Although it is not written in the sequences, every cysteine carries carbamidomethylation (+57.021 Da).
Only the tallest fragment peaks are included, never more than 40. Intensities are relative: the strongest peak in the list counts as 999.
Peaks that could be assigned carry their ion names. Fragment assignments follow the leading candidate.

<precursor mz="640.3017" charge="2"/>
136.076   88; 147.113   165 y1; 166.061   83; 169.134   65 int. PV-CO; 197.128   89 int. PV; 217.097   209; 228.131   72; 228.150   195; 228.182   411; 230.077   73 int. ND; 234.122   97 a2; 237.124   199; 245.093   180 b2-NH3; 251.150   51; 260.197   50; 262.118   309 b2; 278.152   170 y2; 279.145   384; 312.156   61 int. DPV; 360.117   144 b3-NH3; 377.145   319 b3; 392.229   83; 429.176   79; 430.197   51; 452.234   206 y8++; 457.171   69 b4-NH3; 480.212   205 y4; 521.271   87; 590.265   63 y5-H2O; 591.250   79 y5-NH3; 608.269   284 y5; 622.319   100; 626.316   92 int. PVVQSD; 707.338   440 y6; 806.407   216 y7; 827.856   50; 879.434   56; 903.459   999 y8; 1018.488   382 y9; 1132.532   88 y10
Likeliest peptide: FNDPVVQSDMK (99%)
Mods: none
Calculated monoisotopic mass: 1278.5914 Da
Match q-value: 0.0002
Precursor neutral mass: 1278.589 Da

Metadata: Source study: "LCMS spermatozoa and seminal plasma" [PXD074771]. The origin of the sample is Equus caballus. Sample conditions: material: spermatozoa (semen pellet). Proteins were cut into peptides with trypsin. Acquired on Q Exactive HF with HCD.